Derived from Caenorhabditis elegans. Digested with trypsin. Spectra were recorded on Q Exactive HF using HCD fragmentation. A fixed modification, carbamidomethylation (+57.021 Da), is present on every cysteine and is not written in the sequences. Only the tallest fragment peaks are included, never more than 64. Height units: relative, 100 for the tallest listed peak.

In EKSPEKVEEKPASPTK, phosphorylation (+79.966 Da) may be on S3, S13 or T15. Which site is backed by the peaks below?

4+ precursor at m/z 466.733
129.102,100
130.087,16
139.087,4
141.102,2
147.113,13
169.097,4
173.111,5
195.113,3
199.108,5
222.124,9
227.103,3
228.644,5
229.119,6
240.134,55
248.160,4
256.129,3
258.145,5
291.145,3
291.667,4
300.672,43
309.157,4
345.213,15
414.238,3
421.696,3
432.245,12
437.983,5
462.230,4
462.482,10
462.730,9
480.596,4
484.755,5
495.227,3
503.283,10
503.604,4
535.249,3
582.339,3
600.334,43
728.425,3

So it is S3: EKS(+79.97)PEKVEEKPASPTK. The ion evidence from y6++ at 300.672, y4+ at 432.245 and y6+ at 600.334 matches a modified S3 and not a modification on S13. Evidence: y6++ at 300.672, y3+ at 345.213 and y6+ at 600.334. Fits S3. Does not fit T15.

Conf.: secure
What each peak is: 129.102: y1-H2O+, 130.087: y1-NH3+, 141.102: int. PA-CO, 147.113: y1+, 169.097: int. PA, 173.111: y3++, 199.108: int. PT, 227.103: int. PE, 229.119: int. VE, 240.134: b2-H2O+, 248.160: y2+, 256.129: int. PAS, 258.145: b2+, 291.667: y6-H2O++, 300.672: y6++, 345.213: y3+, 414.238: y4-H2O+, 432.245: y4+, 462.230: prec-H2O++++, 480.596: y13+++, 484.755: y9-H2O++, 503.283: y5+, 600.334: y6+, 728.425: y7+